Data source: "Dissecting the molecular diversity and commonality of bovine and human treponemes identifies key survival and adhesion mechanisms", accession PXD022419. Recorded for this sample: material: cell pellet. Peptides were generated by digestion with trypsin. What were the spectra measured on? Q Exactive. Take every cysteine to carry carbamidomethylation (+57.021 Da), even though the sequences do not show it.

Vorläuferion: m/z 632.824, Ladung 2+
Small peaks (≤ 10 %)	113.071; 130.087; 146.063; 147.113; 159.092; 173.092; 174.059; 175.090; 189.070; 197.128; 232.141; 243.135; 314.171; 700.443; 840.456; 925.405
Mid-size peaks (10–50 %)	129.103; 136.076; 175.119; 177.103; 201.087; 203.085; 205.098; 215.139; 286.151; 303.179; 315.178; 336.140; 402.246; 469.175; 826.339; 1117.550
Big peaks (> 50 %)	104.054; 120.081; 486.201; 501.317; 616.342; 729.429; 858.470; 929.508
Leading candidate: FGMAEIDVVAGR
P(correct): 0.99
Modified residues: none | Molecular formula: C55H89N15O17S | Calculated monoisotopic mass: 1263.6282 Da | Share of listed intensity explained: 78% | Bonds covered: 10 of 11 | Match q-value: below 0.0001 | Protein: Tetratricopeptide repeat protein (FUT82_15070, A0A0B7GWD4) | Position in protein: 142-153 | Order taken from the database: F1-G2
Annotation: Imm-F 120.081, Imm-M 104.054, y9 929.508, y5 501.317, y8 858.470, y7 729.429, y6 616.342, b2 205.098, y1 175.119, int(MA) 203.085, a2 177.103, b3 336.140, y4 402.246, y3 303.179, int(AE) 201.087, y3-NH3 286.151, int(EI-CO) 215.139, int(MA-CO) 175.090, int(EI) 243.135, y2 232.141, y8-H2O 840.456, int(AE-CO) 173.092, int(GM) 189.070, int(AEI) 314.171